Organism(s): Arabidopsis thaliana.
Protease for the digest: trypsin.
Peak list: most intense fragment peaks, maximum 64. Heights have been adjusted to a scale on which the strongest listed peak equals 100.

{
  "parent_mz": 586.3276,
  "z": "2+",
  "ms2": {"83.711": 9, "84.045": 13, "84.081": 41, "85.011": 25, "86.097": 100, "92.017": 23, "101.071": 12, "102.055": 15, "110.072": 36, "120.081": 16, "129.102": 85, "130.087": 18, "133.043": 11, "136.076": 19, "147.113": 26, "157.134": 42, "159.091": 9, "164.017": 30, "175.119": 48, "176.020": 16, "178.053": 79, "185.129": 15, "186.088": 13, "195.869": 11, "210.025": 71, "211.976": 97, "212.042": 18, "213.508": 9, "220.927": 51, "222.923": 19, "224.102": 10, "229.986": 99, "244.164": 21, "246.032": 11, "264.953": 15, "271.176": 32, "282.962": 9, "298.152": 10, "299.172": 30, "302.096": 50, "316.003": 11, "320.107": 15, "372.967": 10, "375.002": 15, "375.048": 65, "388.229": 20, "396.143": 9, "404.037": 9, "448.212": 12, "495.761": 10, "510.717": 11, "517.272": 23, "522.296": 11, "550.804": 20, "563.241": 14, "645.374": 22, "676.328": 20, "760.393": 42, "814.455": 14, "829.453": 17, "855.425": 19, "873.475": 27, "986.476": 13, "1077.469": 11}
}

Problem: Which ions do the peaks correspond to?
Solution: 175.119 [y1 +R]; 388.229 [y4 +GGV]; 517.272 [y5 +E]; 645.374 [y6 +K]; 760.393 [y7 +D]; 873.475 [y8 +L]; 522.296 [y10^2+ +GL]; 550.804 [y11^2+ +G]; 186.088 [b3 +AGG]; 299.172 [b4 +L]; 101.071 [a2]; 271.176 [a4]; 84.045 [imm(E-H2O)]; 84.081 [imm(K-NH3)]; 86.097 [imm(L/I)]; 102.055 [imm(E)]

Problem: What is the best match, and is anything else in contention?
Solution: AGGLLDKEGGVR (prob. 99%)

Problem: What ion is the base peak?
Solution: m/z 86.097 is imm(L/I): the immonium ion of leucine or isoleucine.

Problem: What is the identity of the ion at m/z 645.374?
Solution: The peak at m/z 645.374 belongs to y6, i.e. the last 6 residues (KEGGVR), charge 1+.

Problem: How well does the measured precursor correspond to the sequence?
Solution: Error +4.2 ppm vs. calculated m/z 586.3251.

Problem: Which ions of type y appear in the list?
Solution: y1, y4, y5, y6, y7, y8, y10 and y11.